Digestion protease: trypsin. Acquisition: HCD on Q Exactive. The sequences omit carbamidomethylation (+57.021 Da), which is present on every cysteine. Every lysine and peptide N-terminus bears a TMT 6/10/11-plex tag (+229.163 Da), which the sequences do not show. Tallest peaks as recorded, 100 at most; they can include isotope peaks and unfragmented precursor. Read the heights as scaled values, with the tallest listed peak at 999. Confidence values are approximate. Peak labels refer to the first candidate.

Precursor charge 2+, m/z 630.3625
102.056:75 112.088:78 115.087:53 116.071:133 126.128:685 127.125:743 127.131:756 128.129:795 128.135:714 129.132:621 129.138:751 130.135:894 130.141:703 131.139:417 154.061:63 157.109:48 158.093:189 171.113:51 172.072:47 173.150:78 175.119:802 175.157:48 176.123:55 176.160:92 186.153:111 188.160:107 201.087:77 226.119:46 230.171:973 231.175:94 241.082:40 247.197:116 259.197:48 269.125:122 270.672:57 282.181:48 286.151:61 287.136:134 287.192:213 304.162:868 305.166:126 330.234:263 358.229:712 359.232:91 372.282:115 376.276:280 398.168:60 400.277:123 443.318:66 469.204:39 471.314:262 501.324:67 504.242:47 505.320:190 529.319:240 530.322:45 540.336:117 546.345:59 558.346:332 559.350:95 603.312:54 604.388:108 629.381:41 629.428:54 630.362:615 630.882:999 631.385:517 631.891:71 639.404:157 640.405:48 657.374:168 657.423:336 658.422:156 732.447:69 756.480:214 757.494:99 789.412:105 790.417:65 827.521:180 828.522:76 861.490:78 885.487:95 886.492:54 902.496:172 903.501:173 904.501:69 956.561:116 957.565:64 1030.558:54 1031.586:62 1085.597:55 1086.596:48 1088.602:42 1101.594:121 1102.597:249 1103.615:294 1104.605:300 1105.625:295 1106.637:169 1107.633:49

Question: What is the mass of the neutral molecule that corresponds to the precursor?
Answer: Take the m/z, subtract 1.00728, multiply what remains by 2, and you get 1258.710 Da.

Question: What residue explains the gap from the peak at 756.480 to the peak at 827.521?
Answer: Difference 71.041, in line with alanine (A) (residue mass 71.037).

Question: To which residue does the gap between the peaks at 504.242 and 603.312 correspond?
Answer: The distance between the peaks is 99.070, which fits the residue mass of valine (V), 99.068.

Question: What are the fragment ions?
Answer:
- y1, 175.119
- y2, 304.162
- y4, 504.242
- y5, 603.312
- y7, 789.412
- y8, 902.496
- b1, 358.229
- b2, 471.314
- b3, 558.346
- b5, 756.480
- b6, 827.521
- b7, 956.561
- b8, 1085.597
- y1-H2O, 157.109
- y1-NH3, 158.093
- y2-H2O, 286.151
- y2-NH3, 287.136
- b3-H2O, 540.336
- b4-H2O, 639.404
- a1, 330.234
- a2, 443.318
- prec 2+, 630.362
- internal VA, 171.113
- internal AE, 201.087
- immonium E, 102.056
- immonium R-NH3, 112.088
- intact tag, 230.171
- reporter ion, 126.128
- reporter ion, 127.125
- reporter ion, 127.131
- reporter ion, 128.129
- reporter ion, 128.135
- reporter ion, 129.132
- reporter ion, 129.138
- reporter ion, 130.135
- reporter ion, 130.141
- reporter ion, 131.139
- y1 isotope, 176.123
- intact tag isotope, 231.175
- y2 isotope, 305.166
- b1 isotope, 359.232
- b3 isotope, 559.350
- b4-H2O isotope, 640.405
- y7 isotope, 790.417
- b6 isotope, 828.522
- y8 isotope, 903.501
- y8 2nd isotope, 904.501
- b7 isotope, 957.565
- b8 isotope, 1086.596

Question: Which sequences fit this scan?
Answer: QISVVAEER
How sure: 0.99
Lower-ranked matches: none

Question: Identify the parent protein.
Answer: Glycogen debranching enzyme (Agl, F8VPN4), residues 667 to 675.